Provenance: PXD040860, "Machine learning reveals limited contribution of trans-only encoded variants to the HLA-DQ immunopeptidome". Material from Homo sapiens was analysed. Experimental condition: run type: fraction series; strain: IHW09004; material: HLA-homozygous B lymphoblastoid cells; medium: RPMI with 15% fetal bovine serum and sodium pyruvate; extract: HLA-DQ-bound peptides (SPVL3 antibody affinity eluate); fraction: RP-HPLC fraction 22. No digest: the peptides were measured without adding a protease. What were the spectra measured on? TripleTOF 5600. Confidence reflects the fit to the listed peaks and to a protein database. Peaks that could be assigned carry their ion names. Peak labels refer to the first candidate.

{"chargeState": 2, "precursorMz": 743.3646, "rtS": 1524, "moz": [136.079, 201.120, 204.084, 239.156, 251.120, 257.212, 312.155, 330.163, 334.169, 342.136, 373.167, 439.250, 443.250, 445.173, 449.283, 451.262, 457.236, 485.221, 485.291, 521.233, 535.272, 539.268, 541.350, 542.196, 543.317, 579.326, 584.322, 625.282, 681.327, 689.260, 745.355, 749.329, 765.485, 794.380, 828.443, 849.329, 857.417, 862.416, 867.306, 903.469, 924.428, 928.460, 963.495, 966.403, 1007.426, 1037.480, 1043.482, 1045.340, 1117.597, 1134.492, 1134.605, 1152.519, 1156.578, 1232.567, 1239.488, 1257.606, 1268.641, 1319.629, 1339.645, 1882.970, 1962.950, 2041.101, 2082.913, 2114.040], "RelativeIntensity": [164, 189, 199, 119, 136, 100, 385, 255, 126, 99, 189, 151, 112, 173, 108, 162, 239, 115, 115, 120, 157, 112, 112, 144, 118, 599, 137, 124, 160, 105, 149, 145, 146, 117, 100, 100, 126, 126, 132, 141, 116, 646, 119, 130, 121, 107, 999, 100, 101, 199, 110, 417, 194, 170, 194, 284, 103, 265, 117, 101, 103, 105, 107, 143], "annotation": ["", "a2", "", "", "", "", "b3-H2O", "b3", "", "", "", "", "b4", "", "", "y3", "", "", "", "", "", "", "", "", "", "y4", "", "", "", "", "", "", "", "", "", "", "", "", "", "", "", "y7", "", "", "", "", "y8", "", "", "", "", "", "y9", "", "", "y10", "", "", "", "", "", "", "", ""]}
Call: DLTIDYADQRLY (confident, 98%)
Theoretical neutral mass: 1484.7147 Da
From protein: Low-density lipoprotein receptor-related protein 5 (LRP5, O75197)
Residues: 808-819
Taxon: Homo sapiens
Precursor neutral mass: 1484.715 Da